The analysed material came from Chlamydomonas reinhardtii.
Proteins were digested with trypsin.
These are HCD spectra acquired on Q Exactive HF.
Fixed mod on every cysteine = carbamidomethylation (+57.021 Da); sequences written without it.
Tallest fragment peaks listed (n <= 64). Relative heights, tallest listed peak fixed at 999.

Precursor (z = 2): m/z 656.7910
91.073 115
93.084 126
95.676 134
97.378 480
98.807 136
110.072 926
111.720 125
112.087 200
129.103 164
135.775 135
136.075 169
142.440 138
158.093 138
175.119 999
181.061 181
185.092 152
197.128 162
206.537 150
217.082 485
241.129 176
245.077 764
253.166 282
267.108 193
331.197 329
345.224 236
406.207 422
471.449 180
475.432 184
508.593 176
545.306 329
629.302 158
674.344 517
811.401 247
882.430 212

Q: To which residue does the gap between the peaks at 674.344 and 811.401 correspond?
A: The step is 137.057; histidine (H) has residue mass 137.059 and matches it.

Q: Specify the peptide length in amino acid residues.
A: 12 residues.

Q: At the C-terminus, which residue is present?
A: Arginine [R].

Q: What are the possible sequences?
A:
1. DEADAHEAEAVR, very high

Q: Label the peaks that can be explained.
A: 110.07 is immonium H, 112.09 is immonium R-NH3, 158.09 is y1-NH3, 175.12 is y1, 217.08 is a2, 245.08 is b2, 267.11 is internal HE, 345.22 is y3, 406.21 is y7++, 545.31 is y5, 674.34 is y6, 811.40 is y7, 882.43 is y8

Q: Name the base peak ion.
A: The signal at m/z 175.119 corresponds to y1, namely the last residue (R), charge 1+.

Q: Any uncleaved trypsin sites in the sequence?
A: No.

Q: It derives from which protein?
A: Uncharacterized protein (CHLRE_17g740261v5, A0A2K3CRP4), residues 437 to 448.

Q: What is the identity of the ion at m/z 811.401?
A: m/z 811.401 is assigned as y7, that is, the last 7 residues (HEAEAVR), charge 1+.